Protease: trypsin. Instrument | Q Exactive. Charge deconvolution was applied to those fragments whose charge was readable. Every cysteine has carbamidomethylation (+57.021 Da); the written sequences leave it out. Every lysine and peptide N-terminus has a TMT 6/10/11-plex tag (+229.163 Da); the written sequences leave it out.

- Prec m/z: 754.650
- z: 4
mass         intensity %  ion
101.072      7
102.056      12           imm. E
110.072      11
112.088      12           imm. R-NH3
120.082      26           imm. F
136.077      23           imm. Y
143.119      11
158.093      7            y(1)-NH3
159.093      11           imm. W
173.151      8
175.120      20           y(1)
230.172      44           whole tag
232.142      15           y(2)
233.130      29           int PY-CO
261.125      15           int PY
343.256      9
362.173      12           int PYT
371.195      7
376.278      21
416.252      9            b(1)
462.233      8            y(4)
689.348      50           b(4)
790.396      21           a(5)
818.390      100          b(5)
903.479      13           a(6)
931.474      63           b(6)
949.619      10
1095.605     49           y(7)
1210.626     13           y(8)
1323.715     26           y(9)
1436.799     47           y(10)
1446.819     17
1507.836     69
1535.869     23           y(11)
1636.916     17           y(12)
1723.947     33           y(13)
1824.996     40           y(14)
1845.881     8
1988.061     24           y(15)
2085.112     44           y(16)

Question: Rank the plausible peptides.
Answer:
- WTGDELPYTSTVIIDKFETEGR 99%

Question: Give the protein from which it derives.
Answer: GTPase Era (era, Q0K8N4), residues 220 to 241.

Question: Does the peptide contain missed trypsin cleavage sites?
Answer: Count: 1. Location: after K16.

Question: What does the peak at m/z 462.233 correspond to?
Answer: m/z 462.233 is due to y(4), that is, the last 4 residues (TEGR), charge 1+.